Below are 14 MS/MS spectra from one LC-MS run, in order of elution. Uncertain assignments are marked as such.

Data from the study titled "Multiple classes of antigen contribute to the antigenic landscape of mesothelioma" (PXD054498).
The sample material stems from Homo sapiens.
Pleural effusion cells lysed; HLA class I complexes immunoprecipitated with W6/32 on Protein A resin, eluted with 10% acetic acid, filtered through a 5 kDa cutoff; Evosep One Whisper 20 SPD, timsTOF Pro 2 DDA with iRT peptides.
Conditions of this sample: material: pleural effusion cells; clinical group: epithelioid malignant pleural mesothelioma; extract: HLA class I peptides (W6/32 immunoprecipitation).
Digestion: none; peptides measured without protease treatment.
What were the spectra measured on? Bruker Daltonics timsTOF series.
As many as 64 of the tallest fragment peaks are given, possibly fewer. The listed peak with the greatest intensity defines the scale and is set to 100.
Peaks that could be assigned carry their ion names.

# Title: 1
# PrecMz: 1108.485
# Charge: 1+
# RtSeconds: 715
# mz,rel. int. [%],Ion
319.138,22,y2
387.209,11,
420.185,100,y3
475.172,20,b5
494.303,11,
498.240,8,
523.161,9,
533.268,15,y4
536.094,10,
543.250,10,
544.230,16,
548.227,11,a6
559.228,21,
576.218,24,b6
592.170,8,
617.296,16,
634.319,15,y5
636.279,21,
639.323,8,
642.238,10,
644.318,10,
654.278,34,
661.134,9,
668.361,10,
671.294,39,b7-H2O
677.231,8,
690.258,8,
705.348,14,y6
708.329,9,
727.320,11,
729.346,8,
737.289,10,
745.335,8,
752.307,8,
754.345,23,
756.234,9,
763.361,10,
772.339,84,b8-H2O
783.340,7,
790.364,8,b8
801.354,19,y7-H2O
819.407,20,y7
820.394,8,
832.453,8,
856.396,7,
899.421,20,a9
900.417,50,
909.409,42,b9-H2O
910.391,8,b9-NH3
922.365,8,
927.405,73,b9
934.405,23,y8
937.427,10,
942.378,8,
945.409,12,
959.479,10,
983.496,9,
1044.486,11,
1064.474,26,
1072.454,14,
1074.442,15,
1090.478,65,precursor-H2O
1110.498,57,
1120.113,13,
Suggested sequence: SSDNATLTHY
Estimated confidence: 99%
Could also be: none close
Matched intensity: 51%
Bond coverage: 8 of 9
Species: Homo sapiens
Order taken from the database: none

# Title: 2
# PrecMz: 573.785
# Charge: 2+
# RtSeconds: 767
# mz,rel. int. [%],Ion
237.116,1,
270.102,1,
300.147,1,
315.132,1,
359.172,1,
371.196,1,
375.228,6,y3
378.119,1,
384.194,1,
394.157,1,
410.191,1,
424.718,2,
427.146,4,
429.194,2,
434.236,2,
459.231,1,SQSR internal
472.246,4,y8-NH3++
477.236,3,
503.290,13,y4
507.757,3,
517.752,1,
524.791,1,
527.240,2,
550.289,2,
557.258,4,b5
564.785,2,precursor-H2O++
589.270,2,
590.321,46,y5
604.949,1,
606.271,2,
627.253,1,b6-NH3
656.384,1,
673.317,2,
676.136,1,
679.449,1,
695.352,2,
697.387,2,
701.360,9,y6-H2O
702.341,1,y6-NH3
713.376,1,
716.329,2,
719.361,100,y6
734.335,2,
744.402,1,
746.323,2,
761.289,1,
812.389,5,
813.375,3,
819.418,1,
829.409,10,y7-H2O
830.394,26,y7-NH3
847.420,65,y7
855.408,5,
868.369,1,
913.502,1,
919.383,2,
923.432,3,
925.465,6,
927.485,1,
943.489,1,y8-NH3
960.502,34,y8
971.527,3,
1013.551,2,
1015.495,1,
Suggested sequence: GELQESQSRL
Estimated confidence: 99%
Could also be: none close
Matched intensity: 78%
Bond coverage: 6 of 9
Species: Homo sapiens
Order taken from the database: G1-E2, S8-L10

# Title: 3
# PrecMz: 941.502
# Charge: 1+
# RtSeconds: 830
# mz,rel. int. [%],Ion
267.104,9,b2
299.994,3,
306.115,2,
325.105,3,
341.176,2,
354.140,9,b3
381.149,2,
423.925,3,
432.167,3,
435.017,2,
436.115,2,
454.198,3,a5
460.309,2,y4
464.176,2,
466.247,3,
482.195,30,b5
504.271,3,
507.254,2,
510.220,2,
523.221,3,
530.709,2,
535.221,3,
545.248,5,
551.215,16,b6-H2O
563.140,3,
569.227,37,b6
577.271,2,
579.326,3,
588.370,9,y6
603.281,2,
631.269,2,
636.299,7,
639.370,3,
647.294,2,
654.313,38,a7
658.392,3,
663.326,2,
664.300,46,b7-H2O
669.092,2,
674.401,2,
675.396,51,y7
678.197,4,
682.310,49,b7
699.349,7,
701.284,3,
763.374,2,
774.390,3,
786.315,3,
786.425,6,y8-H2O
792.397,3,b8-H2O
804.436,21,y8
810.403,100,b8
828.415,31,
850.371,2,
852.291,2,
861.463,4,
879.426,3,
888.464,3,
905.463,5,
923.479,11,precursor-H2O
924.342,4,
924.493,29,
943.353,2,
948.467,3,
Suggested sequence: HESGASIKI
Estimated confidence: 99%
Could also be: none close
Matched intensity: 69%
Bond coverage: 7 of 8
Species: Homo sapiens
Order taken from the database: G4-A5

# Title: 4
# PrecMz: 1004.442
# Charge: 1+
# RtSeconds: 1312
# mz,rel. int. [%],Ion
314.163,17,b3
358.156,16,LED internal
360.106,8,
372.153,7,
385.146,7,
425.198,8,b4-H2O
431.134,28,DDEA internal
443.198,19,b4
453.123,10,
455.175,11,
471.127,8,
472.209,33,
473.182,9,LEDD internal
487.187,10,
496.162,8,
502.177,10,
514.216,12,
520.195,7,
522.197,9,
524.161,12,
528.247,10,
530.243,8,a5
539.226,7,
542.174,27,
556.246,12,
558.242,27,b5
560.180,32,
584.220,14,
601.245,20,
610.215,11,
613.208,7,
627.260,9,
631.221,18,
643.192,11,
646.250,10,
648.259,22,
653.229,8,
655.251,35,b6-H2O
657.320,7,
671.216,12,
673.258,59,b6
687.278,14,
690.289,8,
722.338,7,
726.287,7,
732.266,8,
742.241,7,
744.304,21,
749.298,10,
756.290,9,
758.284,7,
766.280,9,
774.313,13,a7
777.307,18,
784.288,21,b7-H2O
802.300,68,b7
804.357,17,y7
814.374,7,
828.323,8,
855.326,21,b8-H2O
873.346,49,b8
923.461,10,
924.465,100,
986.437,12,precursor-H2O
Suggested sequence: AELEDDEAL
Estimated confidence: 60%
Could also be: EDDEALEAL - 40%
Another sequence also explains some of the peaks.

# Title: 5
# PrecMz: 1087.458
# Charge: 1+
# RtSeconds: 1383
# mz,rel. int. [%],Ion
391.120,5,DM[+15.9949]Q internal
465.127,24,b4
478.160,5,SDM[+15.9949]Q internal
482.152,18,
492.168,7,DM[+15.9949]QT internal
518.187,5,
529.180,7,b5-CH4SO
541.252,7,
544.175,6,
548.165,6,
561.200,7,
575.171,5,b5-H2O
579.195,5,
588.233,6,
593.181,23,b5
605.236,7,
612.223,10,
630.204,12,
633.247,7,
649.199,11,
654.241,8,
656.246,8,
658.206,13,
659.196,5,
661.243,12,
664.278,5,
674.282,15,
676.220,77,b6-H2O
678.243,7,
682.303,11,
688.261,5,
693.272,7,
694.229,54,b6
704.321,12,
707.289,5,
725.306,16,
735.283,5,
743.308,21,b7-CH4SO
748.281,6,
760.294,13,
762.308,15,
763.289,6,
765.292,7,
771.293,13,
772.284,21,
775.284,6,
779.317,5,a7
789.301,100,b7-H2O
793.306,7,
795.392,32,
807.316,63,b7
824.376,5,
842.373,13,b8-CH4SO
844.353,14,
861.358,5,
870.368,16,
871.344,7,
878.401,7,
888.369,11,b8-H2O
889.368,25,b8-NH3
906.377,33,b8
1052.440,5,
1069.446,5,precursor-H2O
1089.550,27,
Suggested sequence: DSDM[+15.9949]QTLVY
Estimated confidence: 99%
Could also be: none close
Matched intensity: 52%
Bond coverage: 5 of 8
Species: Homo sapiens
Order taken from the database: D1-M4

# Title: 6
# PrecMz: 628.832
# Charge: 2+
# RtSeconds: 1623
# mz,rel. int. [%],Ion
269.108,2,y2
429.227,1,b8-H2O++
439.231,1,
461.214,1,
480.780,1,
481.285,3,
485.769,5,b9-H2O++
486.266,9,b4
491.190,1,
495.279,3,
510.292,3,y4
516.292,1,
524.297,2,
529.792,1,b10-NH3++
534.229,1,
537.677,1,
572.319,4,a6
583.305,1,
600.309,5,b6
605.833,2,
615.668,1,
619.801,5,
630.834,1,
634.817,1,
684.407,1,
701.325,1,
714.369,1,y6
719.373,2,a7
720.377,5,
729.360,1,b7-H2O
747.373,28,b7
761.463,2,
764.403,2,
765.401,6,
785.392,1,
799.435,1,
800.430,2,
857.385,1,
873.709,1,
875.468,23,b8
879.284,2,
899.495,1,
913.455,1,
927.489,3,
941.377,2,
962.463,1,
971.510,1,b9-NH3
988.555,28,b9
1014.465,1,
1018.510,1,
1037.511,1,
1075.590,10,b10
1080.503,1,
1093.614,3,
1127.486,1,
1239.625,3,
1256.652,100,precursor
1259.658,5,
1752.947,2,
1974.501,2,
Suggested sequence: RSLEGGFKISY
Estimated confidence: 99%
Could also be: none close
Matched intensity: 73%
Bond coverage: 7 of 10
Species: Homo sapiens
Order taken from the database: R1-E4

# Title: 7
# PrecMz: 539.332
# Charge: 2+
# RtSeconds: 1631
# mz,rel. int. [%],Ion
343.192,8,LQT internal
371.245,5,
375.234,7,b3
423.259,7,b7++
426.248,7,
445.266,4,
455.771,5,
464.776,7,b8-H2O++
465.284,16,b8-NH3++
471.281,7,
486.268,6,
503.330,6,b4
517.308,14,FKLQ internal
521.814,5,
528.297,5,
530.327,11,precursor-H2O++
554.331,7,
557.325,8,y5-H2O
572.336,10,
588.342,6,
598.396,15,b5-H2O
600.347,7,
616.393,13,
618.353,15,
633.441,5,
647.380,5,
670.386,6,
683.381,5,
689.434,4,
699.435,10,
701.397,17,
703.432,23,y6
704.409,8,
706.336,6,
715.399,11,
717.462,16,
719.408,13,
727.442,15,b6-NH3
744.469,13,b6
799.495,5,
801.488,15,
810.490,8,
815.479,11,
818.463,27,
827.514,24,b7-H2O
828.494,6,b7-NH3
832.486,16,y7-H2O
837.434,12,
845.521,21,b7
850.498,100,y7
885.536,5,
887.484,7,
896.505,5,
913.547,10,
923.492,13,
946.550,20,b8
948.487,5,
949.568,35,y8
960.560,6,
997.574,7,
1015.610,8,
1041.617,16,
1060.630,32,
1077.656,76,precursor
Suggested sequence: KVFKLQTTL
Estimated confidence: 99%
Could also be: none close
Matched intensity: 53%
Bond coverage: 7 of 8
Species: Homo sapiens
Order taken from the database: L5-Q6

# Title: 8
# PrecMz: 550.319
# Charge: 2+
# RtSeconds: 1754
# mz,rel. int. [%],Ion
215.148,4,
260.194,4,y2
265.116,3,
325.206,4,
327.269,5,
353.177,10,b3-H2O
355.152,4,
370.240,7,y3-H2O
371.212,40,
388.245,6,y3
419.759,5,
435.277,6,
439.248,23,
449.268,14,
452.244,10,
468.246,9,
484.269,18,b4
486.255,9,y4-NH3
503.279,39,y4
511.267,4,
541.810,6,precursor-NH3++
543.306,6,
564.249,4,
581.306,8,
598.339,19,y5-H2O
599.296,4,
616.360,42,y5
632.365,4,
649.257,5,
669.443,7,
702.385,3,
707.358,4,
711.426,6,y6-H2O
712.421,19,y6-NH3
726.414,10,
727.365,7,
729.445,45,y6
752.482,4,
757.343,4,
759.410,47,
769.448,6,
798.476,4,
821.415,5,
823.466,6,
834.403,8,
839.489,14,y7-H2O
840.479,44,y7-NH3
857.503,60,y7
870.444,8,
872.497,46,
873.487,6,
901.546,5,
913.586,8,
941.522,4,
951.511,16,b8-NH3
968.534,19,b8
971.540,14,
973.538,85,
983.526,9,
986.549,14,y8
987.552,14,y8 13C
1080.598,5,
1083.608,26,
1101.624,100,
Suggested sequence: LEQLIDQKL
Estimated confidence: 99%
Could also be: none close
Matched intensity: 41%
Bond coverage: 8 of 8
Species: Homo sapiens
Order taken from the database: none

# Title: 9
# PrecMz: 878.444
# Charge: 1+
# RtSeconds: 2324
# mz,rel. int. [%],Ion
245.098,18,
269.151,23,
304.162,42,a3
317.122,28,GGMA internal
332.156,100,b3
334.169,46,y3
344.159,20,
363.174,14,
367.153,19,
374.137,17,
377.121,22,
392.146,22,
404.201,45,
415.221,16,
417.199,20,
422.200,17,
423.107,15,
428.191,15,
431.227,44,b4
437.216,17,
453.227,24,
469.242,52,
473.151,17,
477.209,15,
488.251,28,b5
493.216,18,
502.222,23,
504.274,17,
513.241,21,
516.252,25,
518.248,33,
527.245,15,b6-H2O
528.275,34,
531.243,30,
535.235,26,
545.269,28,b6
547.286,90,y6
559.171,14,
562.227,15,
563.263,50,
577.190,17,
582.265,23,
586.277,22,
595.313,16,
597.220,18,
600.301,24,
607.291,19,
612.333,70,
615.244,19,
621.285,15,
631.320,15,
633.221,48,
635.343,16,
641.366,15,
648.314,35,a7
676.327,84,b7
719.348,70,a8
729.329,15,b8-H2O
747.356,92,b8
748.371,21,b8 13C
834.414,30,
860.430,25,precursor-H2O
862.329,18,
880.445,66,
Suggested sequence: M[+15.9949]AIVGGMAL
Estimated confidence: 99%
Could also be: none close
Matched intensity: 40%
Bond coverage: 6 of 8
Species: Homo sapiens
Order taken from the database: M1-I3

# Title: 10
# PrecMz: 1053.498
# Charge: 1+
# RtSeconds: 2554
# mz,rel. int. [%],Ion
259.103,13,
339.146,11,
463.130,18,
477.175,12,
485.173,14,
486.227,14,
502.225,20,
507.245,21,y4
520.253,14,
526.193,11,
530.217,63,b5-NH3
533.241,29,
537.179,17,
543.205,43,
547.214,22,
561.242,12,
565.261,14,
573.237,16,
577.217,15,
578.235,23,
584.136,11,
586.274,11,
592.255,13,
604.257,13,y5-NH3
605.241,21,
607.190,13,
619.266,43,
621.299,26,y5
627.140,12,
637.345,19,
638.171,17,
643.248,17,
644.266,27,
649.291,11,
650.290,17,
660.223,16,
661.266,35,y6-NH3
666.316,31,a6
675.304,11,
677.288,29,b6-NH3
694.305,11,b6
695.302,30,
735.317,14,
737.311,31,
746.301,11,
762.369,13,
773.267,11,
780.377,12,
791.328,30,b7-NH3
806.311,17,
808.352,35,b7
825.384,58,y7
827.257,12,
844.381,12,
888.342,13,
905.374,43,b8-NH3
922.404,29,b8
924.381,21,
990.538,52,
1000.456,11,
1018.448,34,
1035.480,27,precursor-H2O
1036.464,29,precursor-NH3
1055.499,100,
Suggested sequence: VEFGNFNNL
Estimated confidence: 99%
Could also be: none close
Matched intensity: 33%
Bond coverage: 6 of 8
Species: Homo sapiens
Order taken from the database: V1-E2, F3-G4

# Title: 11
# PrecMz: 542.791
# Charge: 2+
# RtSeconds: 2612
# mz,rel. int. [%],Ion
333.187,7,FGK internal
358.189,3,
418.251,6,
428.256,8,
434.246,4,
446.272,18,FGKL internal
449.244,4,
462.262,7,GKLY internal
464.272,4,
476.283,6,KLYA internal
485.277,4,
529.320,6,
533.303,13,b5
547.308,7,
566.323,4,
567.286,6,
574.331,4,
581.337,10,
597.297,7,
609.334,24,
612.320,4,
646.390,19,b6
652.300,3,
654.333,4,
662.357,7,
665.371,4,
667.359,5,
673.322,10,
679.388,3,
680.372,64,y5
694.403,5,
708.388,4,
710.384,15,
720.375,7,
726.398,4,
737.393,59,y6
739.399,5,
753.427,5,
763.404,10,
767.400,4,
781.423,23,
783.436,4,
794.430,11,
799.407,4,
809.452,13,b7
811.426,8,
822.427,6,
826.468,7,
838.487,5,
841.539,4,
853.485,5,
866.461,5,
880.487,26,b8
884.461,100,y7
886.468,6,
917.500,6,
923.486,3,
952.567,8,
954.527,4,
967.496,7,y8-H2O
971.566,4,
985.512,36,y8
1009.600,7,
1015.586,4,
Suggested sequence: VTFGKLYAW
Estimated confidence: 99%
Could also be: none close
Matched intensity: 53%
Bond coverage: 8 of 8
Order taken from the database: none

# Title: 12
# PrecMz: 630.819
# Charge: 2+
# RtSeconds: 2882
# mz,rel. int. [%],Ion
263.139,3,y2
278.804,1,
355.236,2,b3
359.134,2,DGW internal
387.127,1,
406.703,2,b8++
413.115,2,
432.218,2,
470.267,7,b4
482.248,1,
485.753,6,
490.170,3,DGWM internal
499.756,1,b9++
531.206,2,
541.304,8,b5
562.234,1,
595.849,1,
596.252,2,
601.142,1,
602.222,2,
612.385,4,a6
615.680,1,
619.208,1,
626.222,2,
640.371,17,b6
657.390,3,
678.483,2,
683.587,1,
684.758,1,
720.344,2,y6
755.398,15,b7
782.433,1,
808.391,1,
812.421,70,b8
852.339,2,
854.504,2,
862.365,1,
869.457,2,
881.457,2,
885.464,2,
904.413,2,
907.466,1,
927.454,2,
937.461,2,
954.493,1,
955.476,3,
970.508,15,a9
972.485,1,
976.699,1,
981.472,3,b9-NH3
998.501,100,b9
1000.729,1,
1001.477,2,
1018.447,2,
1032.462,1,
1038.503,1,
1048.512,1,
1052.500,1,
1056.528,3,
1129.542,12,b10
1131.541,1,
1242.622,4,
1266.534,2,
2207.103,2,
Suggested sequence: RVVDAVDGWML
Estimated confidence: 99%
Could also be: none close
Matched intensity: 75%
Bond coverage: 8 of 10
Species: Homo sapiens
Order taken from the database: R1-V3

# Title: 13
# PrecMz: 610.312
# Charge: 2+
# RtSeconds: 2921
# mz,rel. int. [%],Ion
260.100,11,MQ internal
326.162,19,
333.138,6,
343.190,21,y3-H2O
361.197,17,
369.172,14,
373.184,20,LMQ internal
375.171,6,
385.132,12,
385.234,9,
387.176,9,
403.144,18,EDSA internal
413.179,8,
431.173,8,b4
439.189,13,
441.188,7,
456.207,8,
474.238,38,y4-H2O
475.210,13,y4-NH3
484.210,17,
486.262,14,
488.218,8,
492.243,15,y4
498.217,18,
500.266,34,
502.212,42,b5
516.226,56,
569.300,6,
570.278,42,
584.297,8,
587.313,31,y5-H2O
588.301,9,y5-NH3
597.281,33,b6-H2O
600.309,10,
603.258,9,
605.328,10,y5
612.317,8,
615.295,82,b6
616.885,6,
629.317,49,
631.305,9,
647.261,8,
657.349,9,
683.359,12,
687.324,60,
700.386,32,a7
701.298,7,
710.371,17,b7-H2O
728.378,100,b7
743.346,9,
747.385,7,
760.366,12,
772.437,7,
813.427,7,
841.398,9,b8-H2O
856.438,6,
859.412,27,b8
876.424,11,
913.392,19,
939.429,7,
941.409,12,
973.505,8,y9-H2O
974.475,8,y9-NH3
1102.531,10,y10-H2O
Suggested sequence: VEDSALLMQTL
Estimated confidence: 99%
Could also be: none close
Matched intensity: 48%
Bond coverage: 5 of 10
Species: Homo sapiens
Order taken from the database: V1-S4, Q9-L11

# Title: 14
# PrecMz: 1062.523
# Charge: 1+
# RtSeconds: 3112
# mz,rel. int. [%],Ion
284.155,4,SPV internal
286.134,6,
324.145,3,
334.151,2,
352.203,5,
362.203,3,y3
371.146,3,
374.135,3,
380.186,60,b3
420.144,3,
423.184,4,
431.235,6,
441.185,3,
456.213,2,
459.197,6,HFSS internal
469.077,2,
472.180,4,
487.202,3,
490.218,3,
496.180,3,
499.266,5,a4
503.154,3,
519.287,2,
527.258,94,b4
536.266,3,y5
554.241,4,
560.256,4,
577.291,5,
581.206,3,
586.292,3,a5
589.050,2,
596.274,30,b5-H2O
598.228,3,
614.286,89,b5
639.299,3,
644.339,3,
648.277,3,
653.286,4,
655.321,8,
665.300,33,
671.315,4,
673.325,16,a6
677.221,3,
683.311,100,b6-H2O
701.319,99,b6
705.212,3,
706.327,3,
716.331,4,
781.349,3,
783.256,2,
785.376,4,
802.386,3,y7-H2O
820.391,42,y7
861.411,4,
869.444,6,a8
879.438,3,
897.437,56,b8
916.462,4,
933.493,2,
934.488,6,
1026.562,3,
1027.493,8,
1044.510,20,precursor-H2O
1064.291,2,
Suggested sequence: [+42.0106]-SIHFSSPVF
Estimated confidence: 99%
Could also be: none close
Matched intensity: 76%
Bond coverage: 6 of 8
Species: Homo sapiens
Order taken from the database: S1-I2, P7-V8